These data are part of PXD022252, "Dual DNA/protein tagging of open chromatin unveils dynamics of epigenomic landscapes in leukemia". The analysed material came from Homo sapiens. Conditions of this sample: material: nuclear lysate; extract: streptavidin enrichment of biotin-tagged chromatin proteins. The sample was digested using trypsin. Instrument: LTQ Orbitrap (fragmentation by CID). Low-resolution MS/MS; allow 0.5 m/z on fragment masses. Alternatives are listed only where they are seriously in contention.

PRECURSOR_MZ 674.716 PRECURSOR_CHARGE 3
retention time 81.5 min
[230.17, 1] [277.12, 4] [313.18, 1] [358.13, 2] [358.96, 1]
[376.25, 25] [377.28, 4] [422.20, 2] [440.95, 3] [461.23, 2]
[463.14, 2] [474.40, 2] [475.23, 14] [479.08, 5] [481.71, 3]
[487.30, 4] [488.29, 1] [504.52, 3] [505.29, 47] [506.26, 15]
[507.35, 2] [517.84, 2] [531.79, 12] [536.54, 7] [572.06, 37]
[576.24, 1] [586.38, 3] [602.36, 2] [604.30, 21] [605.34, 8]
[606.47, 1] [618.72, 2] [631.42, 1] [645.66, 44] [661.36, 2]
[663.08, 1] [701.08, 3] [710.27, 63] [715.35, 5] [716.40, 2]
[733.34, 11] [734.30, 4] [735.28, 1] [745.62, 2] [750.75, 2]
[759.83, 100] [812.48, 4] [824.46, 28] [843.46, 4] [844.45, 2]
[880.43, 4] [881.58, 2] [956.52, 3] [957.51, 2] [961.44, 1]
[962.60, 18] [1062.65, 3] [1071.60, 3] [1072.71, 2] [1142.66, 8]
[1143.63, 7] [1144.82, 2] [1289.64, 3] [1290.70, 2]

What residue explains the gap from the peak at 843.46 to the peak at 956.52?
The two peaks differ by 113.06; this matches leucine or isoleucine (L/I), residue mass 113.08.

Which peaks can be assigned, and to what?
y1 +K[+229.1629] (376.25), y2 +E (505.29), y3 +V (604.30), y4 +E (733.34), y5 +F (880.43), y5^2+ (440.95), b5 (843.46), b6 +L (956.52), b7 +D (1071.60), b8 +A (1142.66), b8^2+ (572.06), b9 +F (1289.64), b9^2+ (645.66), b10^2+ +E (710.27), b11^2+ +V (759.83), y2-H2O (487.30), y3-H2O (586.38), y1 M+1 (377.28), y2-H2O M+1 (488.29), y2 M+1 (506.26), y3 M+1 (605.34), y4 M+1 (734.30), b5 M+1 (844.45), y5 M+1 (881.58), b6 M+1 (957.51), b7 M+1 (1072.71), b8 M+1 (1143.63), b9 M+1 (1290.70)

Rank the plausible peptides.
[+229.1629]-PFQLQLDAFEVEK[+229.1629] (almost certain)

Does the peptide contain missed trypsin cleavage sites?
It has none.